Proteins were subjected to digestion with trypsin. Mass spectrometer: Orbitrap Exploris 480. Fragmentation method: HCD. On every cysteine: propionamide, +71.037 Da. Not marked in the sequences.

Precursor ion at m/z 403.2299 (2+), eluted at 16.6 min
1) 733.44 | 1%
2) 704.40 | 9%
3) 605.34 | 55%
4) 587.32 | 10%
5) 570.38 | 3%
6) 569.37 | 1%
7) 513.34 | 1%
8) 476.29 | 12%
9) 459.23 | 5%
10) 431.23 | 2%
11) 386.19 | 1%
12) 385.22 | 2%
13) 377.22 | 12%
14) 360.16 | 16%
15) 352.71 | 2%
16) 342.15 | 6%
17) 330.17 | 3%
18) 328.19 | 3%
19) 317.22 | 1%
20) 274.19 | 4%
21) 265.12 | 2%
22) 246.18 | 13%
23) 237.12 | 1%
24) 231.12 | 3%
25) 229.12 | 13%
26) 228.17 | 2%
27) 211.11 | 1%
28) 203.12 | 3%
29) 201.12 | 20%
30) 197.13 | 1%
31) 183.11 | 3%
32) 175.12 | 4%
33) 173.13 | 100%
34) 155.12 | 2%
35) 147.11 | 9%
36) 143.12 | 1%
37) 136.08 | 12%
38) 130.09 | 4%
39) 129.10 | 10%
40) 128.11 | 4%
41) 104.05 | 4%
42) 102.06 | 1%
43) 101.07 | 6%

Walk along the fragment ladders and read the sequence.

Charge 2+ and m/z 403.2299 put the neutral mass of the precursor at 804.445 Da.

Reading from the C-terminal end, the y series starts at water plus a proton (19.018):
y1 147.11: +128.09 = K
y2 246.18: +99.07 = V
y3 377.22: +131.04 = M
y4 476.29: +99.07 = V
y5 605.34: +129.05 = E
y6 704.40: +99.06 = V
From the last y ion to the whole peptide (MH+): 101.05 = T

The b ions, taken from the N-terminus, build up from a proton (1.007):
b2 201.12: +200.11 = a gap that could be L/I + S, or T + V
b3 330.17: +129.05 = E

So the match is TVEVMVK, and its mass works out to 804.442 Da.

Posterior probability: 0.99
Marked peaks:
102.06: imm. E
104.05: imm. M
129.10: y1-H2O
130.09: y1-NH3
147.11: y1
173.13: a2
183.11: b2-H2O
201.12: b2
203.12: int VM-CO
211.11: int VE-H2O
228.17: y2-H2O
229.12: int VE
231.12: int VM
246.18: y2
328.19: int VEV
330.17: b3
342.15: int EVM-H2O
352.71: y6++
360.16: int EVM
377.22: y3
459.23: int VEVM
476.29: y4
587.32: y5-H2O
605.34: y5
704.40: y6